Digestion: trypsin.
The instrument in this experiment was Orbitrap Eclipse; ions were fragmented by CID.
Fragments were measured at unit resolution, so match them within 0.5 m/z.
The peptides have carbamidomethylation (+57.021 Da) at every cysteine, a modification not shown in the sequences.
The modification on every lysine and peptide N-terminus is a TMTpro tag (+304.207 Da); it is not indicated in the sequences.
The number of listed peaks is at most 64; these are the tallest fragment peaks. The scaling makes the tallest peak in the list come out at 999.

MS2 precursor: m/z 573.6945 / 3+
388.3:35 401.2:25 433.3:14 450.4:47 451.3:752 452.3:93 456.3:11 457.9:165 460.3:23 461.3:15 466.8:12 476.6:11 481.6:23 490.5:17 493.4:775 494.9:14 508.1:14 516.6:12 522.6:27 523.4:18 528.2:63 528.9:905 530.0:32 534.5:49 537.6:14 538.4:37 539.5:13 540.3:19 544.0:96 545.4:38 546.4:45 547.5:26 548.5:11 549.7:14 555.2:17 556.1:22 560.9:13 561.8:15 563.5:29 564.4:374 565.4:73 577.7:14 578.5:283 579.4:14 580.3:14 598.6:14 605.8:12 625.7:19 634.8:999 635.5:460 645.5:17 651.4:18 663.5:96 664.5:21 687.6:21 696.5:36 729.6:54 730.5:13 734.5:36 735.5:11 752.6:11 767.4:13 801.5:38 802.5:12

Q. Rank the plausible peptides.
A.
- EAPAGALAAVLK (99%)

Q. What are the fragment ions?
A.
mz,ion
451.3,y1
564.4,y2
663.5,y3
734.5,y4
801.5,b6
401.2,b6^2
457.9,b7^2
493.4,b8^2
528.9,b9^2
578.5,b10^2
634.8,b11^2
546.4,y2-H2O
452.3,y1 13C
565.4,y2 13C
664.5,y3 13C
735.5,y4 13C
802.5,b6 13C

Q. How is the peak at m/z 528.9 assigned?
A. The ion b9^2 accounts for m/z 528.9: the first 9 residues (EAPAGALAA), charge 2+.

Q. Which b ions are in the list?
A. b6, b7, b8, b9, b10 and b11.